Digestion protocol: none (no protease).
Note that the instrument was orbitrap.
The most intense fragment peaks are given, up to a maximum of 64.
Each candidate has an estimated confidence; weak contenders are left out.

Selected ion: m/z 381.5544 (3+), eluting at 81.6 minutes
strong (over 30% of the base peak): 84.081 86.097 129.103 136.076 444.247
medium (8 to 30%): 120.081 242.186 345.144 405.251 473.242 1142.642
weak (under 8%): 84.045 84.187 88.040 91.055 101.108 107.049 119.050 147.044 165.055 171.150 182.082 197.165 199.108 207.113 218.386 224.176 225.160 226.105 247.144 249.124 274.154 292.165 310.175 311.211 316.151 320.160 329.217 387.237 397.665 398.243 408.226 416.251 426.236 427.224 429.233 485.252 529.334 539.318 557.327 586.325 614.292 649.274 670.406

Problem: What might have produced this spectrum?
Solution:
1) KLSDLLKYY 99%

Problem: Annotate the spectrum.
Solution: 84.08 = K-17 immonium, 86.10 = L/I immonium, 88.04 = D immonium, 101.11 = a1, 136.08 = Y immonium, 182.08 = y1, 224.18 = b2-18, 225.16 = b2-17, 242.19 = b2, 292.17 = int(KY), 311.21 = b3-18, 316.15 = int(LSD), 329.22 = b3, 345.14 = y2, 405.25 = int(LKY), 416.25 = a4, 426.24 = b4-18, 427.22 = b4-17, 429.23 = int(LSDL), 444.25 = b4, 473.24 = y3, 529.33 = a5, 539.32 = b5-18, 557.33 = b5, 586.33 = y4, 670.41 = b6, 1142.64 = parent

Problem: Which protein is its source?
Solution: Sorting nexin-6 (SNX6, Q9UNH7), residues 291 to 299.

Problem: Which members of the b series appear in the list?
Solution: b2, b3, b4, b5 and b6.

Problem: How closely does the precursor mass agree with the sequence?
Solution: The error is +2.7 ppm relative to the theoretical m/z of 381.5534.

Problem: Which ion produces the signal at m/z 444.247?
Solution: The peak at m/z 444.247 comes from b4, that is, the first 4 residues (KLSD), charge 1+.